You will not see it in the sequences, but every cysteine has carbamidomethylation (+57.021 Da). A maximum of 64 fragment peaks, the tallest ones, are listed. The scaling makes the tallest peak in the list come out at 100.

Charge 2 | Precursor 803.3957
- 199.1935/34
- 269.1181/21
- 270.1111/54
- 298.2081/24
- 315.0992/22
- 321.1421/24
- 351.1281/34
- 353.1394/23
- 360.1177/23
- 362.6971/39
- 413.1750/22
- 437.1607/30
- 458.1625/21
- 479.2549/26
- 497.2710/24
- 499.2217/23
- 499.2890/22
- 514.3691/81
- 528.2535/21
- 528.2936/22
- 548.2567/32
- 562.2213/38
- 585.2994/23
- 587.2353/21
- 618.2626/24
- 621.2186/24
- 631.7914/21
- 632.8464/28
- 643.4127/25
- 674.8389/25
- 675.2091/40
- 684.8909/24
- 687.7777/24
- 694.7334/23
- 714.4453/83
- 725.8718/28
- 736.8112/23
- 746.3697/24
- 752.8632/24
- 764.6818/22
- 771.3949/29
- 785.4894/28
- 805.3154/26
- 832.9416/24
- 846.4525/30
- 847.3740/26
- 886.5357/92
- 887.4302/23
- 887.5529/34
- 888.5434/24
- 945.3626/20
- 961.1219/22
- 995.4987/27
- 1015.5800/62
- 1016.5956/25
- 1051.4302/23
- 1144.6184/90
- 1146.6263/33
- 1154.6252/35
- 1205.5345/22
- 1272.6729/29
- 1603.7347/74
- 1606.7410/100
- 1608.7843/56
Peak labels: 514.3691: y4, 643.4127: y5, 714.4453: y6, 785.4894: y7, 886.5357: y8, 1015.5800: y9, 1144.6184: y10, 1272.6729: y11, 499.2890: y9-H2O²⁺, 945.3626: b9-H2O, 771.3949: parent-CH4SO²⁺
Best hit: M(ox)DAQEETAAEILLR (prob. 99%)
Modified residues: oxidation on M1
Formula: C66H112N18O26S
Precursor error: +3.3 ppm
Bonds covered: 8 of 13
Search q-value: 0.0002
Source protein: EMILIN-1 (Emilin1, Q99K41)
Location: 547-560

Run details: Sample organism: Mus musculus. Sample details: material: sperm from caudal epididymis; time: 8 weeks old; multiplexed genotypes: Tmem232 knockout and wild type. Proteolysis: trypsin. The instrument in this experiment was timsTOF Pro. Note that fragments of known charge are reported as if singly charged.